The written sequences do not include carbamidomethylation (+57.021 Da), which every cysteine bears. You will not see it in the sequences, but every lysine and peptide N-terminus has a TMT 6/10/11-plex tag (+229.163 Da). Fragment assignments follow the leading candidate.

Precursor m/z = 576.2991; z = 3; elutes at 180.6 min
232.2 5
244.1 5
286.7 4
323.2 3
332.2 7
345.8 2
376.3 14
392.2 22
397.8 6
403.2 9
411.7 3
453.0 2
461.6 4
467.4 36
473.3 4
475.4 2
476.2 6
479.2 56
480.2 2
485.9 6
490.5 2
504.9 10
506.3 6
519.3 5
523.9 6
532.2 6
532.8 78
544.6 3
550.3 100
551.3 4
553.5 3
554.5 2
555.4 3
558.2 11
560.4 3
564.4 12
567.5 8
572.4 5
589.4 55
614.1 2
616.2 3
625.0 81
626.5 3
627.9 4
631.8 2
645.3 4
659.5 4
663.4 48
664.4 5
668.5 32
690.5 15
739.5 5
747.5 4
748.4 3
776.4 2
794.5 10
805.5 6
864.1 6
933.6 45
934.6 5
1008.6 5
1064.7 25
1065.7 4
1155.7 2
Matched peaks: y2 (232.2), y6 2+ (332.2), y3 (392.2), y7 2+ (397.8), b6 2+ (467.4), y4 (479.2), y4 isotope (480.2), b2 (506.3), y9 2+ (519.3), b7-H2O 2+ (523.9), y5-H2O (532.2), b7 2+ (532.8), y5 (550.3), y5 isotope (551.3), b8 2+ (589.4), b9 2+ (625.0), y6-H2O (645.3), y6 (663.4), y6 isotope (664.4), b10 2+ (668.5), b4 (690.5), y7 (794.5), b5 (805.5), b6 (933.6), b6 isotope (934.6), b7 (1064.7), b7 isotope (1065.7)
Putative peptide: LYALDQMIASCGR (prob. 99%)
Modified residues: only the fixed ones
Theoretical neutral mass: 1725.8745 Da
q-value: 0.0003
Protein: RB1-inducible coiled-coil protein 1 (RB1CC1, Q8TDY2)
Taxon: Homo sapiens
Residues the ladder does not order: L1-Y2, A3-L4, G12-R13

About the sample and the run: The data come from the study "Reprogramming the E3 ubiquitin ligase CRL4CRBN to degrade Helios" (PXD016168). Derived from Homo sapiens. Sample details: run type: fraction series; strain: Jurkat; material: cells; health: T-cell acute lymphoblastic leukemia cell line; time: 4 hours; tmt channels: vehicle (DMSO) x3, ALV1 1 µM, ALV2 1 µM; fraction: 13. Protein digestion was performed with trypsin. The instrument in this experiment was Orbitrap Fusion Lumos; ions were fragmented by CID. Expect fragment mass errors of up to 0.5 m/z.